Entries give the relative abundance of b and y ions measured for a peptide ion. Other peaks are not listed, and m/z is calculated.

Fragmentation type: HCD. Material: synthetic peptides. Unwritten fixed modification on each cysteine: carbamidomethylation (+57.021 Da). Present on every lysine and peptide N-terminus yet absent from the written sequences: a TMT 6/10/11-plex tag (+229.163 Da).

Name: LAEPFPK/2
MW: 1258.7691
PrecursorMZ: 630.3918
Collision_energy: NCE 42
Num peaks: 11
343.254 55 b1
376.276 16 y1
414.291 38 b2
473.328 100 y2
543.334 33 b3
620.397 6 y3
640.387 6 b4
717.450 20 y4
787.455 6 b5
846.492 2 y5
917.529 3 y6

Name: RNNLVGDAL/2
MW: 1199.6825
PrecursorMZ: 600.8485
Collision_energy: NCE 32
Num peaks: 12
132.102 3 y1
203.139 4 y2
364.224 5 b4^2
413.758 8 b5^2
442.269 3 b6^2
499.783 100 b7^2
535.301 16 b8^2
727.441 2 b4
826.510 2 b5
883.531 1 b6
998.558 3 b7
1069.595 1 b8

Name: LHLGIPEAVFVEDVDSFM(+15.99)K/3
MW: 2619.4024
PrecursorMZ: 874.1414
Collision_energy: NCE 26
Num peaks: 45
325.713 2 b4^2
335.693 2 y3^2
343.254 2 b1
376.276 25 y1
379.209 1 y4^2
382.255 5 b5^2
430.781 1 b6^2
436.723 2 y5^2
480.313 3 b2
486.257 2 y6^2
495.303 14 b7^2
523.311 32 y2
530.821 77 b8^2
580.355 100 b9^2
593.397 4 b3
608.292 3 y8^2
650.419 5 b4
653.890 80 b10^2
657.826 3 y9^2
670.380 20 y3
703.424 34 b11^2
731.360 3 y10^2
757.412 29 y4
763.503 57 b5
767.945 23 b12^2
825.459 78 b13^2
872.439 61 y5
929.461 6 y14^2
932.506 23 b15^2
971.507 15 y6
976.022 9 b16^2
989.598 4 b7
1049.557 3 b17^2
1060.635 9 b8
1086.534 26 y7
1123.074 5 b18^2
1159.704 19 b9
1215.576 36 y8
1306.772 7 b10
1314.645 15 y9
1405.840 5 b11
1461.713 13 y10
1534.883 2 b12
1560.782 2 y11
1649.910 2 b13

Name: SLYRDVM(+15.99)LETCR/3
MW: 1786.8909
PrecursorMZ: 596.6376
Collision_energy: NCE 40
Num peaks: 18
175.119 100 y1
317.202 33 b1
335.150 23 y2
375.229 26 b4^2
430.286 86 b2
432.742 93 b5^2
436.197 67 y3
482.277 21 b6^2
555.794 19 b7^2
565.240 51 y4
593.350 53 b3
676.858 9 b9^2
678.324 65 y5
727.382 2 b10^2
807.397 7 b11^2
825.359 5 y6
864.478 5 b5
963.546 2 b6

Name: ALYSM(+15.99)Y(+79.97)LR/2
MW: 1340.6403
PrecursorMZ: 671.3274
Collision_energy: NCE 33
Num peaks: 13
175.119 97 y1
288.203 10 y2
301.207 100 b1
414.291 82 b2
531.233 14 y3
577.355 57 b3
678.268 6 y4
765.300 17 y5
811.422 25 b5
928.363 19 y6
1041.448 15 y7
1054.452 11 b6
1167.536 14 b7

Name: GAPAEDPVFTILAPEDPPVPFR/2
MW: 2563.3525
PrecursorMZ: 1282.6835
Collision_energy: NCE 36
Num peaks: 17
287.192 2 b1
358.229 13 b2
419.240 2 y3
615.361 1 y5
655.361 5 b5
712.414 100 y6
770.388 35 b6
867.441 2 b7
966.509 2 b8
1053.536 2 y9
1113.578 1 b9
1214.625 2 b10
1327.710 2 b11
1440.794 2 b12
1511.831 2 b13
1794.979 2 y16
1852.953 2 b16

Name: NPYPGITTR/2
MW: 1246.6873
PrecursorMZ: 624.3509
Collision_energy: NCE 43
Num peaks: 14
175.119 75 y1
276.167 12 y2
344.213 100 b1
377.214 5 y3
441.266 25 b2
490.298 4 y4
547.320 5 y5
604.329 42 b3
644.373 48 y6
701.382 19 b4
758.403 37 b5
807.436 8 y7
871.488 9 b6
904.489 62 y8

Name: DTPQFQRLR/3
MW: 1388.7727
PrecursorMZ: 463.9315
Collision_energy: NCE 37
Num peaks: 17
175.119 31 y1
288.203 9 y2
345.197 27 b1
360.219 3 y5^2
446.245 100 b2
472.775 18 y7^2
523.299 41 y8^2
543.298 3 b3
551.796 12 b7^2
572.363 2 y4
608.338 6 b8^2
671.356 27 b4
719.431 4 y5
818.425 5 b5
847.490 3 y6
944.542 3 y7
946.483 3 b6

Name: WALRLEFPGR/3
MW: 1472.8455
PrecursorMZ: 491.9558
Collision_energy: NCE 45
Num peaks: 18
165.100 3 y3^2
175.119 100 y1
232.140 11 y2
329.193 60 y3
378.740 28 b4^2
416.250 57 b1
435.282 5 b5^2
437.748 2 y7^2
476.262 60 y4
487.287 94 b2
494.290 4 y8^2
499.803 51 b6^2
529.809 7 y9^2
573.337 6 b7^2
600.371 31 b3
605.304 31 y5
718.388 32 y6
998.598 11 b6

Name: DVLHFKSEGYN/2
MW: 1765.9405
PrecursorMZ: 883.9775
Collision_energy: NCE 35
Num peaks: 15
133.061 9 y1
345.197 100 b1
444.266 52 b2
557.350 48 b3
599.871 20 b6^2
643.387 9 b7^2
694.409 37 b4
707.908 30 b8^2
736.419 20 b9^2
817.951 13 b10^2
841.477 14 b5
926.478 11 y6
1073.547 12 y7
1210.605 8 y8
1422.758 5 y10